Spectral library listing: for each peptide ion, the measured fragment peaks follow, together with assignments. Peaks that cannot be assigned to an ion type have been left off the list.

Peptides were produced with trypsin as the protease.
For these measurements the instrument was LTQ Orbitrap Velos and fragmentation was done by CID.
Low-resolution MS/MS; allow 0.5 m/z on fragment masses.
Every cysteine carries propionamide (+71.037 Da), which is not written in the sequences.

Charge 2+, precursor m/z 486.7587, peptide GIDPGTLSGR
171.02 106 b2
232.16 24 y2
286.06 381 b3
319.21 80 y3
335.17 56 y7-H2O(2+)
344.21 732 y7(2+)
392.79 99 y8-H2O(2+)
401.73 840 y8(2+)
432.26 80 y4
440.26 29 b5
477.82 473 prec-H2O(2+)
533.34 35 y5
541.22 70 b6
590.40 35 y6
654.34 81 b7
655.50 11 b7 isotope
669.40 35 y7-H2O
687.37 999 y7
688.36 120 y7 isotope
741.45 30 b8
802.42 530 y8
803.49 68 y8 isotope
Conf.: almost certain, 99%